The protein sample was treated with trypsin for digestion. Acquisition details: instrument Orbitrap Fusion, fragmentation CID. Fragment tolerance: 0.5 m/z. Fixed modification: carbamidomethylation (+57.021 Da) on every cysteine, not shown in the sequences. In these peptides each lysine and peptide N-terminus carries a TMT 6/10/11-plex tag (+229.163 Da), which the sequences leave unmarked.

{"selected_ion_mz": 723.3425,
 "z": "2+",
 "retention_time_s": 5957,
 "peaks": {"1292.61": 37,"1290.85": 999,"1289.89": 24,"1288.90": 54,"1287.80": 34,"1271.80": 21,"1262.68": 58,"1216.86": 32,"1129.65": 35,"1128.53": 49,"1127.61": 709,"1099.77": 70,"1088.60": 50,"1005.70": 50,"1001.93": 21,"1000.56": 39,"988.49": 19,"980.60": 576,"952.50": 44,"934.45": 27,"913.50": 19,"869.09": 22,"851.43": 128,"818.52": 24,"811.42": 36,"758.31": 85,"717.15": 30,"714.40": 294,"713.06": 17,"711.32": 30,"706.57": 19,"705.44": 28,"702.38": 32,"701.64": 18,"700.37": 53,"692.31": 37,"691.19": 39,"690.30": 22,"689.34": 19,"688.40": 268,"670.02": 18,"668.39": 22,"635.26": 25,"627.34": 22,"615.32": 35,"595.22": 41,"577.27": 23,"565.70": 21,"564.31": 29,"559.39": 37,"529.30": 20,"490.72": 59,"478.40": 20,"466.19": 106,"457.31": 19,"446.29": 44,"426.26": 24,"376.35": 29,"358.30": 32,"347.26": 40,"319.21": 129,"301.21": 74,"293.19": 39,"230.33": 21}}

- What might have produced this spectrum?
  SELEYEFYH (0.99)

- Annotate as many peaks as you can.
  b8 (1290.85) | b7 (1127.61) | b6 (980.60) | prec-H2O 2+ (714.40) | b4 (688.40) | y2 (319.21) | b5 (851.43) | y3 (466.19) | y5 (758.31) | y2-H2O (301.21) | a8 (1262.68) | b7 M+1 (1128.53) | a6 (952.50) | b2 (446.29) | y4 (595.22) | y7 (1000.56) | b3 (559.39) | y4-H2O (577.27) | b4 M+1 (689.34)

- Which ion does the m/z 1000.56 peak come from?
  The peak at m/z 1000.56 is assigned to y7, which represents the last 7 residues (LEYEFYH), charge 1+.

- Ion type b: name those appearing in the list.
  b2, b3, b4, b5, b6, b7 and b8.